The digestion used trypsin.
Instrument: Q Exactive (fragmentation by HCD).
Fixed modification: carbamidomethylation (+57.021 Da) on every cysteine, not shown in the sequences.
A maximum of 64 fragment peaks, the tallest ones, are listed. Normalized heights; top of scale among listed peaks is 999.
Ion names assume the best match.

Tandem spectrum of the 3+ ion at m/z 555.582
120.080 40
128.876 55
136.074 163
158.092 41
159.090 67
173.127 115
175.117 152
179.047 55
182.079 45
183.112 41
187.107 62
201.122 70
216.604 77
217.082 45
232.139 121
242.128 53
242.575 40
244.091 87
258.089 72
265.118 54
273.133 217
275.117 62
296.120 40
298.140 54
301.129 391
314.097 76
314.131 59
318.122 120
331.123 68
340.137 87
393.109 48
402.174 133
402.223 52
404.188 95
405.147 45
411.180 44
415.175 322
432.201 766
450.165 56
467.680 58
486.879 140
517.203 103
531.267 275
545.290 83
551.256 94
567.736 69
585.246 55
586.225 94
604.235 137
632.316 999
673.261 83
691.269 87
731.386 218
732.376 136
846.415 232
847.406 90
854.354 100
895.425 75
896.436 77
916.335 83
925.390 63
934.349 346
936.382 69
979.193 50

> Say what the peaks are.
175.117 y1+
432.201 y3+
216.604 y3++
531.267 y4+
632.316 y5+
731.386 y6+
846.415 y7+
301.129 b2+
402.174 b3+
517.203 b4+
604.235 b5+
691.269 b6+
934.349 b8+
467.680 b8++
567.736 b10++
158.092 y1-NH3+
318.122 y2-NH3+
415.175 y3-NH3+
586.225 b5-H2O+
673.261 b6-H2O+
916.335 b8-H2O+
273.133 a2+
173.127 internal VT-CO
183.112 internal VT-H2O
201.122 internal VT
217.082 internal TN[Deamidated]
244.091 internal QD
258.089 internal PC
265.118 internal YT
331.123 internal SQD
136.074 imm Y

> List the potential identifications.
* HYTN[Deamidated]SSQDVTVPCR - 98%

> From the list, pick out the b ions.
b2, b3, b4, b5, b6, b8 and b10.

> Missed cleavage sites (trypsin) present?
Missed sites: 0.

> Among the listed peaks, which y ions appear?
y1, y3, y4, y5, y6 and y7.